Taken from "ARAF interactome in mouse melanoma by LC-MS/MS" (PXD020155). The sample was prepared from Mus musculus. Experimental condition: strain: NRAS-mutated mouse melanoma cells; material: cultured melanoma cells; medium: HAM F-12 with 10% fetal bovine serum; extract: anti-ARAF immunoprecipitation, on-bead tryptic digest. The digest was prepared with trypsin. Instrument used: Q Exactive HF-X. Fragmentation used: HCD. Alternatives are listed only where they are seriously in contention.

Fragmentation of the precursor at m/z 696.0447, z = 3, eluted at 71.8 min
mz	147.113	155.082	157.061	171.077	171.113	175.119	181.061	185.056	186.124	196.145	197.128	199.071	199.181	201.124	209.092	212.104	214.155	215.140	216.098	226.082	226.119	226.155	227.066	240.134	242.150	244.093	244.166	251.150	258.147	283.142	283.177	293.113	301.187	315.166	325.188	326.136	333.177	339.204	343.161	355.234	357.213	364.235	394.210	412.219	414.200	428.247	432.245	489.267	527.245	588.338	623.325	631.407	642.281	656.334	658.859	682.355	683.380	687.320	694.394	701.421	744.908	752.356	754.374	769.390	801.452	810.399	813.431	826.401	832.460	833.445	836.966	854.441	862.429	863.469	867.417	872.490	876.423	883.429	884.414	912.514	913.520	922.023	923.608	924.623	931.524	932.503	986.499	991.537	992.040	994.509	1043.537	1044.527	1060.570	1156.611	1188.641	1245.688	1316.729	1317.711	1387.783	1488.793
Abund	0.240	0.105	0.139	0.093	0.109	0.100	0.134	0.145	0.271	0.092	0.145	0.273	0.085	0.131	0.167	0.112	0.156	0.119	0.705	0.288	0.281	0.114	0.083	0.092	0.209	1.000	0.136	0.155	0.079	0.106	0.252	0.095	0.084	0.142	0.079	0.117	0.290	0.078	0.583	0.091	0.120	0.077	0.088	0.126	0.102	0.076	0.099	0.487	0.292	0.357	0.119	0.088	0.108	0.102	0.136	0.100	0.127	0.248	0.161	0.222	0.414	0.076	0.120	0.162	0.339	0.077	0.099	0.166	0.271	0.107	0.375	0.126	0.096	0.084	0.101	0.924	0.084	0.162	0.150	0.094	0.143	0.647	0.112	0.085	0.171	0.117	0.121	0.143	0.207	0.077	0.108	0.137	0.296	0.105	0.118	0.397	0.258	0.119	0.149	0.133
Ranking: {"NEVAALTAAGKEVMIVGVGEK": "99%"}
Modifications: none
Calculated monoisotopic mass: 2085.1140 Da
Intensity explained: 56%
Backbone bonds with an ion: 16 of 20
Protein: ATP synthase F(1) complex subunit gamma, mitochondrial (Atp5f1c, Q91VR2)
Organism: Mus musculus
Precursor neutral mass: 2085.112 Da
Residues whose order the peaks leave open: N1-E2, T7-A8, G10-K11, G19-E20
Marked peaks: {"147.113": "y1 +K", "333.177": "y3 +GE", "432.245": "y4 +V", "489.267": "y5 +G", "588.338": "y6 +V", "701.421": "y7 +I", "832.460": "y8 +M", "931.524": "y9 +V", "1060.570": "y10 +E", "1245.688": "y12 +GK", "1316.729": "y13 +A", "658.859": "y13++", "744.908": "y15++ +TA", "801.452": "y16++ +L", "836.966": "y17++ +A", "872.490": "y18++ +A", "922.023": "y19++ +V", "244.093": "b2 +NE", "343.161": "b3 +V", "414.200": "b4 +A", "258.147": "y2-H2O", "913.520": "y9-H2O", "1043.537": "y10-NH3", "226.082": "b2-H2O", "227.066": "b2-NH3", "326.136": "b3-NH3", "216.098": "a2", "315.166": "a3", "171.113": "VA internal", "186.124": "GK internal", "197.128": "LT-H2O internal", "215.140": "LT internal", "242.150": "VAA internal", "339.204": "KEV-H2O internal", "355.234": "VAAL internal", "357.213": "KEV internal"}